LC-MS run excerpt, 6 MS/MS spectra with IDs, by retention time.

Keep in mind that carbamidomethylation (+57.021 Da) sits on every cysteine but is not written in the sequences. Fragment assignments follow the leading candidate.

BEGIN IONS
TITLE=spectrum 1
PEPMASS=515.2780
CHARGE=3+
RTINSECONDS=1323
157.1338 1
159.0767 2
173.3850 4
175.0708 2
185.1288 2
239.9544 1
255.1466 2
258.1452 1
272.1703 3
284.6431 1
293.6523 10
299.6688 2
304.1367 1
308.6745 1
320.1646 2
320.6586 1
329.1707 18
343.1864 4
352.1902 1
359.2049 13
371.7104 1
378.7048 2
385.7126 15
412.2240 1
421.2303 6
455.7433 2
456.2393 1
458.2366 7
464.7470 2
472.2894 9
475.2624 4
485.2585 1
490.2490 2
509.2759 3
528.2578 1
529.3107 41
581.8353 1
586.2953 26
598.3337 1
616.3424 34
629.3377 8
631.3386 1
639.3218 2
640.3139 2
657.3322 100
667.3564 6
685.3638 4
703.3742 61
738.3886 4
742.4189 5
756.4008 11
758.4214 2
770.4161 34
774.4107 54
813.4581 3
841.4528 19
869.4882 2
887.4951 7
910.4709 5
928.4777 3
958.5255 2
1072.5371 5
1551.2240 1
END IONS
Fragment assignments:
y2	272.1703
y3	359.2049
y4	472.2894
y5	529.3107
y6	616.3424
y6^2	308.6745
y7	703.3742
y7^2	352.1902
y8	774.4107
y9	887.4951
y10	958.5255
b4	458.2366
b5	586.2953
b5^2	293.6523
b6	657.3322
b6^2	329.1707
b7	770.4161
b7^2	385.7126
b8	841.4528
b8^2	421.2303
b9	928.4777
b9^2	464.7470
b11	1072.5371
b14^2	685.3638
y2-17	255.1466
y6-18	598.3337
y6-18^2	299.6688
y7-18^2	343.1864
y8-18	756.4008
y8-18^2	378.7048
y9-18	869.4882
b5-18^2	284.6431
b6-18	639.3218
b6-18^2	320.1646
b6-17^2	320.6586
b8-18^2	412.2240
b9-18	910.4709
b9-18^2	455.7433
b11-17^2	528.2578
a6	629.3377
a7	742.4189
a8	813.4581
precursor-18^3	509.2759
internal AL-28	157.1338
internal AS	159.0767
internal SS	175.0708
internal AL	185.1288
internal SGL	258.1452
Match: RATEQALASSGLSPR
Confidence: very strong
Could also be: n/a
PTMs: none
Mass error: +0.5 ppm
Bond coverage: 11 of 14
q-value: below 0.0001
Protein match: HTH-type transcriptional activator CmpR (cmpR1, A0A0D8FX75)
Order taken from the database: R1-E4

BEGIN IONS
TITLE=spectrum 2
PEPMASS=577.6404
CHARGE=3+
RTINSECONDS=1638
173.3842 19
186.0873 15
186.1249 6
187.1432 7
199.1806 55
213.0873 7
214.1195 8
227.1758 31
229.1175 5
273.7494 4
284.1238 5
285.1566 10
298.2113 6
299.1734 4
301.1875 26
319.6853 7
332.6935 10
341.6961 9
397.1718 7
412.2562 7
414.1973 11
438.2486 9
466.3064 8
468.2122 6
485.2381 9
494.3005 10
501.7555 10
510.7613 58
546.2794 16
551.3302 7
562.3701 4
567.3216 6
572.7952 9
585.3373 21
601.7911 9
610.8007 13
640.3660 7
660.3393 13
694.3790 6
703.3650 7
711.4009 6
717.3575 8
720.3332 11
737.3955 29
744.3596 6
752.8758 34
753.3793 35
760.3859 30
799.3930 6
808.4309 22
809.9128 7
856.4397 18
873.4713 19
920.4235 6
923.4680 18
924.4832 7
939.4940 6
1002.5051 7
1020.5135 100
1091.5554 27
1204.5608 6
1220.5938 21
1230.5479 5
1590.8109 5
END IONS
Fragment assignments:
y3	301.1875
y4	438.2486
y5	551.3302
y7	737.3955
y8	808.4309
y10	1020.5135
y10^2	510.7613
y11	1091.5554
y11^2	546.2794
y12	1220.5938
y12^2	610.8007
y13^2	660.3393
y14^2	717.3575
y15^2	752.8758
b2	227.1758
b3	298.2113
b4	412.2562
b6	640.3660
b7	711.4009
y2-18	186.1249
y10-18	1002.5051
y10-18^2	501.7555
y12-18^2	601.7911
y15-17^2	744.3596
b5-17	494.3005
b7-17	694.3790
a2	199.1806
internal AN	186.0873
internal PD	213.0873
internal NV	214.1195
internal VE	229.1175
internal APD	284.1238
internal ANV	285.1566
internal LAN	299.1734
internal ANVE	414.1973
y15^2 isotope	753.3793
Match: LLANVEAPDAGEIHPGK
Confidence: very strong
Could also be: n/a
PTMs: none
Mass error: -0.3 ppm
Bond coverage: 11 of 16
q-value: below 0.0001
Protein match: Putative ABC transporter ATP-binding protein YheS (yheS, A0A0D8FYT7)
Order taken from the database: P8-D9, G11-E12, P15-K17

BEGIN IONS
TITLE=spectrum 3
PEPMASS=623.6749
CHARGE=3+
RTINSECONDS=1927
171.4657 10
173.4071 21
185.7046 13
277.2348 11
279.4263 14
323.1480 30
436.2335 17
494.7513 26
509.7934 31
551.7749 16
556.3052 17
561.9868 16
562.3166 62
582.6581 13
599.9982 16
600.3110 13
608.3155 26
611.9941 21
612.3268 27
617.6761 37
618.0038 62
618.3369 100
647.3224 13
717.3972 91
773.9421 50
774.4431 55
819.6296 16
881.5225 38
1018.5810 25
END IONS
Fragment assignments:
y8	881.5225
y9	1018.5810
y9^2	509.7934
y14^2	717.3972
y15^2	773.9421
y17^3	599.9982
b3	323.1480
b4	436.2335
b10^2	494.7513
b11^2	551.7749
b12^2	608.3155
precursor-18^3	617.6761
precursor-17^3	618.0038
precursor-17^3 isotope	618.3369
y15^2 isotope	774.4431
Match: ANHLSASAVHNLVASHIK
Confidence: strong
Could also be: n/a
PTMs: none
Mass error: +0.6 ppm
Bond coverage: 7 of 17
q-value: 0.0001
Protein match: Potassium-transporting ATPase KdpC subunit (kdpC1, A0A0D8FU99)
Order taken from the database: N2-H3, S5-V9, V13-K18

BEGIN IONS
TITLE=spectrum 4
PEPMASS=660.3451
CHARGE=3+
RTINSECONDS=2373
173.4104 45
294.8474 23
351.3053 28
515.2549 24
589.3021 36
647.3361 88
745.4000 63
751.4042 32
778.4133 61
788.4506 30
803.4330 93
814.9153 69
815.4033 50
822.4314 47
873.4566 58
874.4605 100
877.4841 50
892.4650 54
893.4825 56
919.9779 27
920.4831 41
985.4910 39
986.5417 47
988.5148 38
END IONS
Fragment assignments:
y5	647.3361
y7	803.4330
y8	874.4605
y9	988.5148
y15^2	822.4314
b7	778.4133
b8	877.4841
Match: HPTLDTLVNNAGVMMLPR
Confidence: strong
Could also be: n/a
PTMs: none
Mass error: +0.3 ppm
Bond coverage: 7 of 17
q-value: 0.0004
Protein match: 3-oxoacyl-[acyl-carrier-protein] reductase FabG (fabG5, A0A0D8FTR4)
Order taken from the database: H1-T3, L4-L7, G12-V13, M14-R18
Another precursor seems to contribute: KWTATAVDLVFGANSQLR [z=3] - y7 745.4000, b8 873.4566, y8 892.4650, b9 986.5417

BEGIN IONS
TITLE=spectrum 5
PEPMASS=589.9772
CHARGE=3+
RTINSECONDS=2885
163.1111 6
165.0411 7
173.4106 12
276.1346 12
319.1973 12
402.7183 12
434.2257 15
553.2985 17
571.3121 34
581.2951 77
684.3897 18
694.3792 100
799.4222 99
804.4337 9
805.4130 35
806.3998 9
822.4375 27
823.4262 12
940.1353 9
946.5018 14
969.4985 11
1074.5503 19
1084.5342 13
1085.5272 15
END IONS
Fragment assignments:
y3	319.1973
y4	434.2257
y5	581.2951
y6	694.3792
y7	822.4375
y8	969.4985
y9	1084.5342
b6	571.3121
b7	684.3897
b8	799.4222
b10	1074.5503
y7-18	804.4337
y7-17	805.4130
y7-18^2	402.7183
b6-18	553.2985
internal FQ	276.1346
Match: TPASTLLDFQLFDATK
Confidence: very strong
Could also be: n/a
PTMs: none
Mass error: +0.4 ppm
Bond coverage: 8 of 15
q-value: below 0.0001
Protein match: Ycf48-like protein (hcf1364, A0A0D8FQT2)
Order taken from the database: T1-L6, A14-K16

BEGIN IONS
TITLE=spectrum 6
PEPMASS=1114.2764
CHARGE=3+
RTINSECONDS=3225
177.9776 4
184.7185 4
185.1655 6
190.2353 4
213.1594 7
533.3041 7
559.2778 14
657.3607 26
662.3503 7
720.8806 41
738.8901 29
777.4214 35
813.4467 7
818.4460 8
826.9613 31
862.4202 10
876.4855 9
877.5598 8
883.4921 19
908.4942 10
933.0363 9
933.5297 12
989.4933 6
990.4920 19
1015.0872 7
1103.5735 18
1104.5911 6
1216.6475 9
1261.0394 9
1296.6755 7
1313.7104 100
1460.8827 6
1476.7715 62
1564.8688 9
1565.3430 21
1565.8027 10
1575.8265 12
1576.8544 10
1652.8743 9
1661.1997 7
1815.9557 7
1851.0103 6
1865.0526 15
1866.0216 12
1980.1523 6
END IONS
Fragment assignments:
y5	533.3041
y6	662.3503
y8	862.4202
y9	990.4920
y10	1103.5735
y11	1216.6475
y12	1313.7104
y12^2	657.3607
y13	1476.7715
y13^2	738.8901
y14	1575.8265
b2	213.1594
b8	877.5598
b15	1652.8743
b15^2	826.9613
b16^2	883.4921
b17	1865.0526
b17^2	933.0363
y12-17	1296.6755
b15-17^2	818.4460
a2	185.1655
b17^2 isotope	933.5297
Match: IVPILQGRPSVFETDLVYPILQEAESLTGR
Confidence: strong
Could also be: n/a
PTMs: none
Mass error: -0.1 ppm
Bond coverage: 12 of 29
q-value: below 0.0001
Protein match: Alanine--tRNA ligase (alaS, A0A0D8FXD1)
Order taken from the database: I1-V2, P3-R8, P9-D15, E23-A24, S26-R30

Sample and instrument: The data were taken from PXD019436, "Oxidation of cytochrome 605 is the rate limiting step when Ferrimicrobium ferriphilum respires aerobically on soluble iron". Sample from Ferrimicrobium acidiphilum DSM 19497. Cleavage enzyme: trypsin. Peptides were fragmented with HCD and the spectra were recorded on Orbitrap Fusion.